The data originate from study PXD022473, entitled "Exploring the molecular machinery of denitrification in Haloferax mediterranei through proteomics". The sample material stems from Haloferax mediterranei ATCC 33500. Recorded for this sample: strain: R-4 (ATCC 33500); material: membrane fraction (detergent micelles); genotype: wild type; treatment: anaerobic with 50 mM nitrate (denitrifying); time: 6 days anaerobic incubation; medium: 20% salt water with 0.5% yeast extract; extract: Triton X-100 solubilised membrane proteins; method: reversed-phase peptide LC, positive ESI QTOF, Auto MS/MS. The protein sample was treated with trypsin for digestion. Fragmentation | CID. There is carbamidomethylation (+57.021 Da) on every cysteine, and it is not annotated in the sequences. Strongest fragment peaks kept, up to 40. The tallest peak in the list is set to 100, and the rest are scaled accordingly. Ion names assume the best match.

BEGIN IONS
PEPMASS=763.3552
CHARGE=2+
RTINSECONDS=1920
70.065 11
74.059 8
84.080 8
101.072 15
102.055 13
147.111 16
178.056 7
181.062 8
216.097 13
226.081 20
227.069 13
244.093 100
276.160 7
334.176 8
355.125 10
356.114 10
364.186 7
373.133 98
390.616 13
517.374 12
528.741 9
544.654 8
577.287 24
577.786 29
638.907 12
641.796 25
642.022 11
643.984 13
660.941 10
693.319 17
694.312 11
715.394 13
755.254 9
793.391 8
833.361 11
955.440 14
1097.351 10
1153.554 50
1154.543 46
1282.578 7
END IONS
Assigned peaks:
* 244.093 = b_2
* 373.133 = b_3
* 1153.554 = y_10
* 577.786 = y_10(2+) isotope
* 641.796 = y_11(2+)
* 577.287 = y_10(2+)
* 226.081 = b_2-18
* 693.319 = y_6
* 147.111 = y_1
* 955.440 = y_8
* 227.069 = b_2-17
* 216.097 = a_2
* 102.055 = Imm-E
* 833.361 = b_7
* 70.065 = Imm-P
* 355.125 = b_3-18
* 356.114 = b_3-17
* 74.059 = Imm-T
* 84.080 = Imm-K-17
* 276.160 = y_2
* 1282.578 = y_11
* 364.186 = internal TYV
Sequence: NEEPTYVVM[Oxidation]NGEK (fairly high, 90%)
Modified residues: oxidation on M9; Formula: C64H100N16O25S; Theoretical neutral mass: 1524.6766 Da; Share of listed intensity explained: 69%; Bonds covered: 6 of 12; Source protein: Copper-containing nitrite reductase (aniA, I3R6L2); Species: Haloferax mediterranei; Precursor neutral mass: 1524.696 Da; Order not shown by the fragments: N1-E2, P4-T5, Y6-V7, V8-G11